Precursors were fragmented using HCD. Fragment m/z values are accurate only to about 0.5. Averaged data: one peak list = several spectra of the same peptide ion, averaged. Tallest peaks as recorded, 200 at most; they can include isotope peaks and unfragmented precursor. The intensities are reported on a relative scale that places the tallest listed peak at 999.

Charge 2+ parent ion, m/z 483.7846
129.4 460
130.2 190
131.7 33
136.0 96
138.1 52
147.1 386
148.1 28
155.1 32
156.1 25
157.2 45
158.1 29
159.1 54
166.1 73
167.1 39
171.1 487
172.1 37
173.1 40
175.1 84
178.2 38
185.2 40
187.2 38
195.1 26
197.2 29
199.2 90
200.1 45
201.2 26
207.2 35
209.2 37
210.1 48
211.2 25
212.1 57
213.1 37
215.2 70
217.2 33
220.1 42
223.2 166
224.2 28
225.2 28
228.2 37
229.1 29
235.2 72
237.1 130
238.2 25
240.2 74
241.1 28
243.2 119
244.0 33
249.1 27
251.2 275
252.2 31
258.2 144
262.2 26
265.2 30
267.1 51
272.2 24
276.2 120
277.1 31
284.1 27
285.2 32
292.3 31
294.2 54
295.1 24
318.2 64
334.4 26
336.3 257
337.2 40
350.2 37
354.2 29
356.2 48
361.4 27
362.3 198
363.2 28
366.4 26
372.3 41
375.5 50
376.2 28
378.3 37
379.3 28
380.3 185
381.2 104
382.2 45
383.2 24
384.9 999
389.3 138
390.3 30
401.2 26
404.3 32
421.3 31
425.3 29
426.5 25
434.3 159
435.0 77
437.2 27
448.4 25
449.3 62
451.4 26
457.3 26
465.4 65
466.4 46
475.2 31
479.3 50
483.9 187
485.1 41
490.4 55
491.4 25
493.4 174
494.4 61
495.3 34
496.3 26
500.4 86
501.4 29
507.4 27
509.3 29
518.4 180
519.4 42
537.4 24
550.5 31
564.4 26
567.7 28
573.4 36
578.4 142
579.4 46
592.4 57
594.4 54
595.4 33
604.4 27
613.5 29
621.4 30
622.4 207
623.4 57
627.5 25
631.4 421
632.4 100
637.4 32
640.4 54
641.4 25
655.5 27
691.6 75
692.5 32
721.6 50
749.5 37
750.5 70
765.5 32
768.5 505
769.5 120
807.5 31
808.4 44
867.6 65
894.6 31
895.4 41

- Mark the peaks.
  [(147.1, "y1"), (171.1, "a2"), (199.2, "b2"), (258.2, "y2-H2O"), (276.2, "y2"), (318.2, "b3-H2O"), (336.3, "b3"), (384.9, "y6++"), (389.3, "y3"), (390.3, "y3 M+1"), (434.3, "y7++"), (449.3, "b4"), (500.4, "y4-H2O"), (501.4, "y4-H2O M+1"), (518.4, "y4"), (519.4, "y4 M+1"), (578.4, "b5"), (579.4, "b5 M+1"), (631.4, "y5"), (632.4, "y5 M+1"), (691.6, "b6"), (692.5, "b6 M+1"), (750.5, "y6-H2O"), (768.5, "y6"), (769.5, "y6 M+1"), (867.6, "y7")]

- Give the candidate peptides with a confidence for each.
  - VVHLELEK (0.99)

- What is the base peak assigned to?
  At m/z 384.9 the ion is y6++, which denotes the last 6 residues (HLELEK), charge 2+.

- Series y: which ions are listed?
  y1, y2, y3, y4, y5, y6 and y7.